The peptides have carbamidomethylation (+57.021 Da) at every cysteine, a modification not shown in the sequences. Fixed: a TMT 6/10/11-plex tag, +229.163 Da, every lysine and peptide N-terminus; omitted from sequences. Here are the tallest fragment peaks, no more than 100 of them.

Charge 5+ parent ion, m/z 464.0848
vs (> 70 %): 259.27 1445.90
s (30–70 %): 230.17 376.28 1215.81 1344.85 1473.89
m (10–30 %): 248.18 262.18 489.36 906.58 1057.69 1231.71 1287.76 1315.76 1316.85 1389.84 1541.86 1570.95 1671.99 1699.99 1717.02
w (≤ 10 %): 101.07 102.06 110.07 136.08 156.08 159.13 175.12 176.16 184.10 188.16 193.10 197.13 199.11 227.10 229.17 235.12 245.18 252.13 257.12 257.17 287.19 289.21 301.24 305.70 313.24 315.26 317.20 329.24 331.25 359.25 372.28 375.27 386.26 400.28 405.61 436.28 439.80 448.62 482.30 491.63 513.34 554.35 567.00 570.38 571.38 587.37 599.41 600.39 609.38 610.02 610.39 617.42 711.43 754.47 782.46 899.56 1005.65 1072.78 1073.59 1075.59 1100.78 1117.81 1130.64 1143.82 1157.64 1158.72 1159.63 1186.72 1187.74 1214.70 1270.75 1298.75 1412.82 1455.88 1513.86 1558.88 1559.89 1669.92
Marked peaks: a7 (1445.90); b7 (1473.89); y1 (376.28); b5 (1215.81); b6 (1344.85); whole tag (230.17); a9 (1671.99); b9 (1699.99); y2 (489.36); a6 (1316.85); b8 (1570.95); y3-NH3 (600.39); b7-H2O (1455.88); b4 (1100.78); a4 (1072.78); b2 (386.26); y3 (617.42); b1 (329.24); y3-H2O (599.41); imm(Q) (101.07); imm(E) (102.06); a1 (301.24); y2^2 (245.18); b10^3 (610.02); y1-NH3 (359.25)
Matches:
* VGKKDEEPEQIK [99%]
Modified residues: only the fixed ones | Chemical formula: C92[13C]16H182N20[15N]4O30 | Precursor error: +0.2 ppm | Bonds covered: 10 of 11 | From protein: NADH dehydrogenase-like protein YumB (yumB, O05267) | Location: 245-256 | Measured neutral mass: 2315.388 Da | Order not fixed by the main ion series: none

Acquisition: Source species: Bacillus subtilis PY79. Experimental condition: strain: PY79; material: mature spores; extract: high pH reversed-phase peptide fraction; fraction: 4. The peptides come from proteins digested with trypsin. MS used: Orbitrap Fusion.